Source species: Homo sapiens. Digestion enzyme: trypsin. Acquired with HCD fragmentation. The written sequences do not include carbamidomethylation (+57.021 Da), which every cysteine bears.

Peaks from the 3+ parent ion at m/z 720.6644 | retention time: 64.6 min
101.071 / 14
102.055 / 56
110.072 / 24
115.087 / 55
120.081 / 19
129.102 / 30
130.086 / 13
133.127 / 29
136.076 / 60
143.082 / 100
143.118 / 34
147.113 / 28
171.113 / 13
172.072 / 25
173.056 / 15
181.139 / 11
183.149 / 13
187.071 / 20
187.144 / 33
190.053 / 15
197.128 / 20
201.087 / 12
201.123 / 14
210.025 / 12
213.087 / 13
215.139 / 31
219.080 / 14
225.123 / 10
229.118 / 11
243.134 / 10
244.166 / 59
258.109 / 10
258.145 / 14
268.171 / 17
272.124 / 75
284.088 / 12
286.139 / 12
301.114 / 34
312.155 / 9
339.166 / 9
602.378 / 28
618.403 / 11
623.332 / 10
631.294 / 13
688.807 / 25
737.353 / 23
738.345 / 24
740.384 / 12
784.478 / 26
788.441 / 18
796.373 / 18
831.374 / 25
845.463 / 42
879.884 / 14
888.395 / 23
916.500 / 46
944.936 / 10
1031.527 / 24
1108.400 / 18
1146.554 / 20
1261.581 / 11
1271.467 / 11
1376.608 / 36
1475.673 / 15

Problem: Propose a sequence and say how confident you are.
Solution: {"AAEINGEVDDDDAGGEWRLK": 0.99}

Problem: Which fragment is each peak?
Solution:
- imm(E), 102.055
- a2, 115.087
- y1-18, 129.102
- y1-17, 130.086
- b2, 143.082
- y1, 147.113
- internal-NG, 172.072
- internal-GE, 187.071
- internal-AE, 201.087
- internal-EV-28, 201.123
- internal-EI-28, 215.139
- internal-EI-18, 225.123
- internal-EV, 229.118
- internal-EI, 243.134
- b3, 272.124
- internal-GEV, 286.139
- internal-NGE, 301.114
- y4, 602.378
- y11^2, 631.294
- y12^2, 688.807
- y13^2, 738.345
- y6, 788.441
- y15^2, 831.374
- y7, 845.463
- y16-17^2, 879.884
- y16^2, 888.395
- y8, 916.500
- y17^2, 944.936
- y9, 1031.527
- y10, 1146.554
- y11, 1261.581
- y12, 1376.608
- y13, 1475.673

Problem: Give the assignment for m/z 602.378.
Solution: m/z 602.378 is y4: the last 4 residues (WRLK), charge 1+.

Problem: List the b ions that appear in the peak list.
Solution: b2 and b3.